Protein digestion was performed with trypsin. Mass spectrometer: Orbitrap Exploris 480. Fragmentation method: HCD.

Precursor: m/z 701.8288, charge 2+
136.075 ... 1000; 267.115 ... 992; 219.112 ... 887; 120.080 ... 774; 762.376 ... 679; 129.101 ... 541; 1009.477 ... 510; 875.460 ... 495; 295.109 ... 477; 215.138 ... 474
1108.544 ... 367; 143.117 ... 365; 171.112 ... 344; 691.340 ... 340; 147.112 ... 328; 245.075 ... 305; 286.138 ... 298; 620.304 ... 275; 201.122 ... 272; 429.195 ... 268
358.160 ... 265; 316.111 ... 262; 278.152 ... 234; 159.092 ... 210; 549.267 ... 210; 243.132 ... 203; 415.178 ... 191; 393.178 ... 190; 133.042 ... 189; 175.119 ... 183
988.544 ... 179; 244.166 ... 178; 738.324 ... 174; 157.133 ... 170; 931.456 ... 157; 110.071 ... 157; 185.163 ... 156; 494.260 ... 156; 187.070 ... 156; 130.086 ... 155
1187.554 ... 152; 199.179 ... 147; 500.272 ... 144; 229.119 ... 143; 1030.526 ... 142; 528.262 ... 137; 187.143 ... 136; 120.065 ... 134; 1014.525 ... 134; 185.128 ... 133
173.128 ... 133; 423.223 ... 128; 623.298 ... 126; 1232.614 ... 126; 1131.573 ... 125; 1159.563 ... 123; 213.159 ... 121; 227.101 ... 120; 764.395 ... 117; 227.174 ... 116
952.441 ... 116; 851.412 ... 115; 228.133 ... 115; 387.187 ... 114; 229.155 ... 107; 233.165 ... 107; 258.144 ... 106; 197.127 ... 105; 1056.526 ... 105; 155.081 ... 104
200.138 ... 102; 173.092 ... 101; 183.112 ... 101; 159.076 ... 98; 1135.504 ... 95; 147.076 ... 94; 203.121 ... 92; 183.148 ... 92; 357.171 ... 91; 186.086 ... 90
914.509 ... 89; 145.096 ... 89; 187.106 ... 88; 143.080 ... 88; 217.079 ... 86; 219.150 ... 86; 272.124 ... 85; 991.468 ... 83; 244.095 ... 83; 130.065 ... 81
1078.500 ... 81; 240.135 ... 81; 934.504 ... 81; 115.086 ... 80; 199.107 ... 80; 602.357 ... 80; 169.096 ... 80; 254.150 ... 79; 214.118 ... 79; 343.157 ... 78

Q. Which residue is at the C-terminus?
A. It is lysine (K).

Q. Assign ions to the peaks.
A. 120.08 (imm F), 129.10 (y1-18), 130.09 (y1-17), 136.08 (imm Y), 147.11 (y1), 258.14 (y2-18), 267.12 (a2), 295.11 (b2), 316.11 (int(DEA)), 358.16 (int(IDE)), 387.19 (int(GTID)), 423.22 (y3), 429.20 (int(IDEA)), 494.26 (y4), 620.30 (y11^2), 623.30 (y5), 738.32 (y6), 851.41 (y7), 952.44 (y8), 991.47 (y9-18), 1009.48 (y9), 1108.54 (y10)

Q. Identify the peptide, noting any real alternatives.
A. YMVGTIDEAFEK
Certainty: 0.99
Next best: n/a

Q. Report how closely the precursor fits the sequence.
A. The error is -4.0 ppm, given a calculated m/z of 701.8316.

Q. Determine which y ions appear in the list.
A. y1, y3, y4, y5, y6, y7, y8, y9, y10 and y11.

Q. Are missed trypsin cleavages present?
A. Zero.

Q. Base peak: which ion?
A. At m/z 136.075 the ion is imm Y, which denotes the immonium ion of tyrosine.